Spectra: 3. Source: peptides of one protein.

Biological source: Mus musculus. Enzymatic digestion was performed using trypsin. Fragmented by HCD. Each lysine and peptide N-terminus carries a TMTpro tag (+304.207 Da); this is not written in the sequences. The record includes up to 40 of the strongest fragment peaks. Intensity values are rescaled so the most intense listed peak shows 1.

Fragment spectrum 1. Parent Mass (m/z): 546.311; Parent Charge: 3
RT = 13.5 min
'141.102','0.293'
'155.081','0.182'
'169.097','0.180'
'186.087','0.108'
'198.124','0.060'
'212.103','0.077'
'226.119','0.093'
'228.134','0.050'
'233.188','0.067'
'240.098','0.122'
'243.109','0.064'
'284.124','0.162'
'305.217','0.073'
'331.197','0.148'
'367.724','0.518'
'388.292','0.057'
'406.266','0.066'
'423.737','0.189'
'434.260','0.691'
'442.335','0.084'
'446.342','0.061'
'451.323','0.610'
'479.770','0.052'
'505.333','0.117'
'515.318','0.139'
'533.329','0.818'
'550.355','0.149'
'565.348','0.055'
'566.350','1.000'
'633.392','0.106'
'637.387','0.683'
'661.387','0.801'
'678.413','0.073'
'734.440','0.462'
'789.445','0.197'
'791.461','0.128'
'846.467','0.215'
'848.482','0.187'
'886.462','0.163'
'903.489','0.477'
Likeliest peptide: EVQQGGPADK [confident]
Fragment matches: {"141.102": "internal-PA-CO", "155.081": "internal-GP", "169.097": "internal-PA", "186.087": "internal-QG", "212.103": "internal-GGP", "226.119": "internal-GPA", "228.134": "internal-VQ", "243.109": "internal-QGG", "284.124": "internal-PAD", "305.217": "intact tag", "367.724": "y4 2+", "406.266": "a1", "434.260": "b1", "451.323": "y1", "479.770": "y7-H2O 2+", "505.333": "a2", "515.318": "b2-H2O", "533.329": "b2", "566.350": "y2", "633.392": "a3", "637.387": "y3", "661.387": "b3", "734.440": "y4", "789.445": "b4", "791.461": "y5", "846.467": "b5", "848.482": "y6", "886.462": "b6-NH3", "903.489": "b6"}

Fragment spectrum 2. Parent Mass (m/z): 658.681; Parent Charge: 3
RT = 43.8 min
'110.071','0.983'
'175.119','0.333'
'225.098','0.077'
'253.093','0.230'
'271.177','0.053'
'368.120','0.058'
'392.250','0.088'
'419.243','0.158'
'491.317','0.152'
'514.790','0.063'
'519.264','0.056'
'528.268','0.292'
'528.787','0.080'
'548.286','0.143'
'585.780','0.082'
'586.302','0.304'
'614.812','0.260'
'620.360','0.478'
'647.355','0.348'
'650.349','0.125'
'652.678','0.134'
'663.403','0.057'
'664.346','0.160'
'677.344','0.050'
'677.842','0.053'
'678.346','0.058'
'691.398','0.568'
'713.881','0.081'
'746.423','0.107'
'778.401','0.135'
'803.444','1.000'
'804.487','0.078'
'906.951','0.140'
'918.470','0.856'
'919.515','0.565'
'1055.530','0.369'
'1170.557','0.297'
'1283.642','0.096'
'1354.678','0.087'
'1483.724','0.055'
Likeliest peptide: SVEALDHDGVVEMIR [confident]
Fragment matches: {"110.071": "imm(H)", "175.119": "y1", "225.098": "internal-DH-CO", "253.093": "internal-DH", "271.177": "y2-NH3", "368.120": "internal-DHD", "392.250": "b1", "419.243": "y3", "491.317": "b2", "519.264": "y9-H2O 2+", "528.268": "y9 2+", "528.787": "b7 2+", "548.286": "y4", "585.780": "y10 2+", "586.302": "b8 2+", "614.812": "b9 2+", "620.360": "b3", "647.355": "y5", "652.678": "precursor-H2O 3+", "663.403": "a4", "664.346": "b10 2+", "677.842": "y12 2+", "678.346": "y12 2+ 13C", "691.398": "b4", "713.881": "b11 2+", "746.423": "y6", "778.401": "b12 2+", "803.444": "y7", "918.470": "y8", "1055.530": "y9", "1170.557": "y10", "1283.642": "y11", "1354.678": "y12", "1483.724": "y13"}

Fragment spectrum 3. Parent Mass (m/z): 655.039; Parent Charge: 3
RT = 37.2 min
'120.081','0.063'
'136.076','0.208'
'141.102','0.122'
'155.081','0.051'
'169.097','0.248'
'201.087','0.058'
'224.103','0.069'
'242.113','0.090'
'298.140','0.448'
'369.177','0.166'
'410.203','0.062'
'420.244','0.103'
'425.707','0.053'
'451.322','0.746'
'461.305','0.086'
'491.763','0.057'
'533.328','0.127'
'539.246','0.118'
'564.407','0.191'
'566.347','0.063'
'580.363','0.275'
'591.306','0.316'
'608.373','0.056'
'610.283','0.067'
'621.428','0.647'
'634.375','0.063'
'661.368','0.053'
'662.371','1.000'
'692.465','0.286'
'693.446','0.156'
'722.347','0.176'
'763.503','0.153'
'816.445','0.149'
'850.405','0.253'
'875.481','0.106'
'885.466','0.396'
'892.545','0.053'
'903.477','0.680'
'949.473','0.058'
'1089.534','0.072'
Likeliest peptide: DIEPGSPAEAAGLK [confident]
Fragment matches: {"141.102": "internal-PA-CO", "155.081": "internal-PG", "169.097": "internal-PA", "201.087": "internal-AE", "224.103": "internal-PGS-H2O", "242.113": "internal-PGS", "298.140": "internal-PAE", "369.177": "internal-PAEA", "410.203": "internal-PGSPA", "420.244": "b1", "451.322": "y1", "533.328": "b2", "539.246": "internal-PGSPAE", "564.407": "y2", "621.428": "y3", "634.375": "a3", "662.371": "b3", "692.465": "y4", "763.503": "y5", "816.445": "b5", "875.481": "a6", "885.466": "b6-H2O", "892.545": "y6", "903.477": "b6"}

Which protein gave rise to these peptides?
Na(+)/H(+) exchange regulatory cofactor NHE-RF3 (Pdzk1, Q9JIL4).

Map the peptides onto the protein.
DIEPGSPAEAAGLK (270-283), SVEALDHDGVVEMIR (295-309), EVQQGGPADK (405-414).

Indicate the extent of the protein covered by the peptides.
The covered part amounts to 39 of 519 residues (8%).